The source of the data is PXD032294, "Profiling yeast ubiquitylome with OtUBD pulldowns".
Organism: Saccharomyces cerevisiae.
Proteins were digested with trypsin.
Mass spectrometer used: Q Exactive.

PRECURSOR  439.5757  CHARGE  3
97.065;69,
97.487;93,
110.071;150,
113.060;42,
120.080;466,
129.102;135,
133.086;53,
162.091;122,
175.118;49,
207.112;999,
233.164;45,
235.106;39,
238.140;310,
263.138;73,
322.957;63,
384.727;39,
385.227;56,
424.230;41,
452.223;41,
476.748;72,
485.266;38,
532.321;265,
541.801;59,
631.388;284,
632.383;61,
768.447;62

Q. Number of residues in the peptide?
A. A total of 11 residues.

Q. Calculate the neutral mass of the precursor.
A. It is 1315.705 Da, since (m/z − 1.00728) × 3 gives that value.

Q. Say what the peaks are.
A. {"a2": 207.112, "imm. F": 120.080, "y5": 631.388, "y4": 532.321, "imm. H": 110.071, "y2": 263.138, "y8-NH3^2": 476.748, "y6": 768.447, "y9^2": 541.801, "internal-LSNH": 452.223, "y6^2": 384.727, "b2": 235.106, "y8^2": 485.266}

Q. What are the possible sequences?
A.
1. SFLSNHVLRPF, 0.99

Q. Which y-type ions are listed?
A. y2, y4, y5, y6, y8 and y9.